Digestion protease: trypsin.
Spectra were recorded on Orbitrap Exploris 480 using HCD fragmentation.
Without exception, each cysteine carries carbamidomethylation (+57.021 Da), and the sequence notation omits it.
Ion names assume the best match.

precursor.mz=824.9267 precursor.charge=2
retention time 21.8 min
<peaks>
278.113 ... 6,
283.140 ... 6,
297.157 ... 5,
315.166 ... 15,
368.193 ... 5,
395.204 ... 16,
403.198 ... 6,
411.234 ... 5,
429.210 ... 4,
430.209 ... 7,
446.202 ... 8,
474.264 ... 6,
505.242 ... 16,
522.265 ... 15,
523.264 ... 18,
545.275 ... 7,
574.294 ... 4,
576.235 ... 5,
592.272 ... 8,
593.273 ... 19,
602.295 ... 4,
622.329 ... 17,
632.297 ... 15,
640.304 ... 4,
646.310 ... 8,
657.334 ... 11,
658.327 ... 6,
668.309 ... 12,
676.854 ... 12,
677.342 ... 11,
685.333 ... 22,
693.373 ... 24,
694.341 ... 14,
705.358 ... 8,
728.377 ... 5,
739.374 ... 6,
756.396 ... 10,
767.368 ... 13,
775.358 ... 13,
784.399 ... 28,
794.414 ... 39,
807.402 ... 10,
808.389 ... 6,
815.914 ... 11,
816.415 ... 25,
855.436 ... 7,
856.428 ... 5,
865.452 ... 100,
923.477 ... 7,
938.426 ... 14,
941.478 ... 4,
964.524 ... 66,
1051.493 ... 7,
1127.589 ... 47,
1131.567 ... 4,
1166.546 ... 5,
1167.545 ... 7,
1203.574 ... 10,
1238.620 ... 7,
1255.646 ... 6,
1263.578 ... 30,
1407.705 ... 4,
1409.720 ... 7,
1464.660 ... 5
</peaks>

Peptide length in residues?
15 residues in total.

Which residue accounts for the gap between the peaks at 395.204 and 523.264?
The difference is 128.060, which corresponds to glutamine (Q), residue mass 128.059.

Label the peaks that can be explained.
395.204: y3 +GYR
523.264: y4 +Q
622.329: y5 +V
693.373: y6 +A
794.414: y7 +T
865.452: y8 +A
964.524: y9 +V
1127.589: y10 +Y
1255.646: y11 +Q
676.854: y12^2+ +P
1409.720: y13 +G
705.358: y13^2+
297.157: b3 +[Gln->pyro-Glu]-QKG
522.265: b5 +PQ
685.333: b6 +Y
784.399: b7 +V
855.436: b8 +A
1238.620: y11-NH3
505.242: b5-NH3
668.309: b6-NH3
767.368: b7-NH3
657.334: a6
815.914: precursor-H2O^2+
816.415: precursor-NH3^2+
283.140: int GPQ
411.234: int KGPQ
446.202: int GPQY

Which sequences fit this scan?
* [Gln->pyro-Glu]-QKGPQYVATAVQGYR, very high